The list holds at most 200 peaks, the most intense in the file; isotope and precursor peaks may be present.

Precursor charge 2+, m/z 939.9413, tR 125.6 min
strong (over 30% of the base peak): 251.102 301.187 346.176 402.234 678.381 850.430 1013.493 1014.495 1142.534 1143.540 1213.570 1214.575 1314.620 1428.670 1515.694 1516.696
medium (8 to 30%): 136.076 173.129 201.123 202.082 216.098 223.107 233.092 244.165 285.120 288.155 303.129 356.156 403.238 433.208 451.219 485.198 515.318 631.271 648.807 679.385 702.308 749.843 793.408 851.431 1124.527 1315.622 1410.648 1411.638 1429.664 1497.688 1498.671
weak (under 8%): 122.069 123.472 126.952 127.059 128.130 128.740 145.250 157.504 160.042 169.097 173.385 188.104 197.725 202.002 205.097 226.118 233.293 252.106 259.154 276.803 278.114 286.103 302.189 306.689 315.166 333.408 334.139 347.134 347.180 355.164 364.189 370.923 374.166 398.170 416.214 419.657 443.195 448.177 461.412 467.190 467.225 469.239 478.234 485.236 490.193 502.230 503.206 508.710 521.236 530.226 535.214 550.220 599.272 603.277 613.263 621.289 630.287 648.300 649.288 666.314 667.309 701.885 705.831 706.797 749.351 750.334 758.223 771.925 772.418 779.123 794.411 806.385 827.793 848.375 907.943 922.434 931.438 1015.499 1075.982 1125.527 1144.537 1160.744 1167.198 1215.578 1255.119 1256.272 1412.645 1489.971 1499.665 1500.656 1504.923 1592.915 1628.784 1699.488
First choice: YSISNTAEYGDYITGPK (prob. 99%)
Modified residues: none
Formula: C84H123N19O30
Theoretical neutral mass: 1877.8683 Da
Precursor mass error: -0.1 ppm
Intensity explained: 81%
Bonds covered: 14 of 16
Measured neutral mass: 1877.868 Da
Peak labels:
136.076 immonium Y
173.129 internal SI-CO
188.104 internal NT-CO
201.123 internal SI
202.082 internal SN
216.098 internal NT
223.107 a2
233.092 b2-H2O
244.165 y2
251.102 b2
252.106 b2 isotope
285.120 internal SNT-H2O
288.155 internal SIS
301.187 y3
302.189 y3 isotope
303.129 internal SNT
315.166 internal ISN
346.176 b3-H2O
347.180 b3-H2O isotope
364.189 b3
374.166 internal SNTA
402.234 y4
403.238 y4 isotope
416.214 internal ISNT
433.208 b4-H2O
451.219 b4
515.318 y5
648.300 b6-H2O
648.807 y12-H2O++
649.288 b6-NH3
666.314 b6
678.381 y6
679.385 y6 isotope
705.831 y13-H2O++
749.351 y14-H2O++
749.843 y14-NH3++
793.408 y7
794.411 y7 isotope
806.385 y15-NH3++
848.375 b8-H2O
850.430 y8
851.431 y8 isotope
1013.493 y9
1014.495 y9 isotope
1015.499 y9 2nd isotope
1124.527 y10-H2O
1125.527 y10-H2O isotope
1142.534 y10
1143.540 y10 isotope
1144.537 y10 2nd isotope
1213.570 y11
1214.575 y11 isotope
1215.578 y11 2nd isotope
1314.620 y12
1315.622 y12 isotope
1410.648 y13-H2O
1411.638 y13-NH3
1412.645 y13-NH3 isotope
1428.670 y13
1429.664 y13 isotope
1497.688 y14-H2O
1498.671 y14-NH3
1499.665 y14-NH3 isotope
1500.656 y14-NH3 2nd isotope
1515.694 y14
1516.696 y14 isotope
1628.784 y15

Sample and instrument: The sample: organism: human gut microbiota; material: fecal microbes (stool). Proteins were subjected to digestion with trypsin. The fragmentation method was HCD, and the measurements were made on Orbitrap Fusion.